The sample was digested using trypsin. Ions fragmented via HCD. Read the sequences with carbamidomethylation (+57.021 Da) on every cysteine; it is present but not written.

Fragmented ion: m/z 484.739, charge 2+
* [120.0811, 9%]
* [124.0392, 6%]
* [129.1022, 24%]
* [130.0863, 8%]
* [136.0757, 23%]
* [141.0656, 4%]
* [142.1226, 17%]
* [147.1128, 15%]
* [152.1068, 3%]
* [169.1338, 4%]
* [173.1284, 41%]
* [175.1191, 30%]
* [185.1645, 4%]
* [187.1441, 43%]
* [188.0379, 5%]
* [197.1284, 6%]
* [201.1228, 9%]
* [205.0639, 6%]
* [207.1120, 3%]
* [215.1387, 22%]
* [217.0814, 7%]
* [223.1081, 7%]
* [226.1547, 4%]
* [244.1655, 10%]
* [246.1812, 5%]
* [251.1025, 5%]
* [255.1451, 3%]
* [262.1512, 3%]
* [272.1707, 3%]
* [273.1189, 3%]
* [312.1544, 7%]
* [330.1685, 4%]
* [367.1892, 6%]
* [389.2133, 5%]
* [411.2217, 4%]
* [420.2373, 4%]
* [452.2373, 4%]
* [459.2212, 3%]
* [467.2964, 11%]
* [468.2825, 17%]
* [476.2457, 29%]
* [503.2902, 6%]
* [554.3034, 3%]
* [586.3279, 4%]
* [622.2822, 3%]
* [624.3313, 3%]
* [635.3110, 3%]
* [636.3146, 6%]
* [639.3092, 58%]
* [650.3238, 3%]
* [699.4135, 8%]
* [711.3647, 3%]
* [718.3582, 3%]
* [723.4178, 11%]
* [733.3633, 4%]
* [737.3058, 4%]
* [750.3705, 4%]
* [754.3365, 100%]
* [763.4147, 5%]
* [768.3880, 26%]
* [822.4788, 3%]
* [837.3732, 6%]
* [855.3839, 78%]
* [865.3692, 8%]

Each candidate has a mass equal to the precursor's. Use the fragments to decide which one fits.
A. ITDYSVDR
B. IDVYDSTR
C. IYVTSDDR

A; ITDYSVDR. The counts of b and y ions that match are 8 for A, 2 for B and 2 for C.

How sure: 0.99
Fragment ions: y6 = 754.34 | y7 = 855.38 | y5 = 639.31 | a2 = 187.14 | y1 = 175.12 | y4 = 476.25 | imm Y = 136.08 | b2 = 215.14 | b3-18 = 312.15 | int YS-28 = 223.11 | int TD = 217.08 | b2-18 = 197.13 | y7-18 = 837.37 | int YS = 251.10 | y3 = 389.21 | y6-17 = 737.31 | b3 = 330.17 | y4-17 = 459.22 | y2-17 = 273.12 | y5-17 = 622.28